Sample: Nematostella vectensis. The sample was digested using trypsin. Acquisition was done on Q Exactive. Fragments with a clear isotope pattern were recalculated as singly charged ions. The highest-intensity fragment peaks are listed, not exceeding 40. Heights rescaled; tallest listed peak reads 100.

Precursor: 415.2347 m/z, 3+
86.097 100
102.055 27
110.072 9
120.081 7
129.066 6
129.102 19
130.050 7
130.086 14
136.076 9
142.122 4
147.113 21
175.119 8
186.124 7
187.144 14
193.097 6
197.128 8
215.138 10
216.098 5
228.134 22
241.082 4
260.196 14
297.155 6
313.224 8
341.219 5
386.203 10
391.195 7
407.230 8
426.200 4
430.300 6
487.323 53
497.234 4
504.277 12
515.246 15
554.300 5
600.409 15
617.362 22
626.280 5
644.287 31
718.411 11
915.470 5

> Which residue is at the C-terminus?
Lysine, K.

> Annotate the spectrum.
86.097: imm(L/I), 102.055: imm(E), 129.102: y1-H2O+, 130.086: y1-NH3+, 147.113: y1+, 186.124: b2+, 187.144: y3++, 228.134: int(LGG), 260.196: y2+, 297.155: b3-H2O+, 341.219: int(LGGL), 386.203: b4+, 430.300: y4+, 487.323: y5+, 497.234: b5-H2O+, 515.246: b5+, 600.409: y6+, 626.280: b6-H2O+, 644.287: b6+

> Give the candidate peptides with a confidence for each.
KGEAEELGGLIK
Match confidence: very high